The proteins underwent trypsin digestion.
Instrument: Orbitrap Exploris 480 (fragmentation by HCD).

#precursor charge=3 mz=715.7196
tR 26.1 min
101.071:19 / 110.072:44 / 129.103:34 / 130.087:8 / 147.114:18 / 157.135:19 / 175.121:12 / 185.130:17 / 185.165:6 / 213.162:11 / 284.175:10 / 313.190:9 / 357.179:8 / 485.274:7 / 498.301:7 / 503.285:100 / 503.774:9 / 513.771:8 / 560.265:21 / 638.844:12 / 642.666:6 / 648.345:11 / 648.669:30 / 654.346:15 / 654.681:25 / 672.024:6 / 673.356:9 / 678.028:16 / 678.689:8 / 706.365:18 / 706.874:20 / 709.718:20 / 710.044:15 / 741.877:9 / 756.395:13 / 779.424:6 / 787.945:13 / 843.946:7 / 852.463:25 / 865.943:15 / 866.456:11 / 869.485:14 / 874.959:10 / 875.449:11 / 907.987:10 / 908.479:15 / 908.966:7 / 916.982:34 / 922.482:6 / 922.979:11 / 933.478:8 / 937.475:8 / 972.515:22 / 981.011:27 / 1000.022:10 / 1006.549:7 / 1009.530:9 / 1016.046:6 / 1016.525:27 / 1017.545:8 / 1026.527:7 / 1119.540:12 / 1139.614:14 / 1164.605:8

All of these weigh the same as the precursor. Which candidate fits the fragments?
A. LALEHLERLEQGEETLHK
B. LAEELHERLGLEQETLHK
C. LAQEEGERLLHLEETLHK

Option C. b and y ions that find a matching peak: 9 for A, 8 for B and 20 for C.

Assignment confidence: 99%
Ion assignments:
101.07  Imm-Q
110.07  Imm-H
129.10  y1-H2O+
130.09  y1-NH3+
147.11  y1+
157.14  a2+
185.13  b2+
284.18  y2+
313.19  b3+
498.30  y4+
503.77  y8++
513.77  b9++
638.84  b11++
654.35  y16+++
654.68  y16+++ 13C
678.03  y17+++
709.72  prec-H2O+++
710.04  prec-NH3+++
756.40  y6+
779.42  y13-NH3++
787.95  y13++
843.95  y14-NH3++
852.46  y14++
865.94  b15-H2O++
869.49  y7+
874.96  b15++
907.99  y15-H2O++
908.48  y15-NH3++
916.98  y15++
922.48  b16-H2O++
922.98  b16-NH3++
972.52  y16-NH3++
981.01  y16++
1000.02  b17++
1006.55  y8+
1016.53  y17++
1026.53  b9+
1139.61  b10+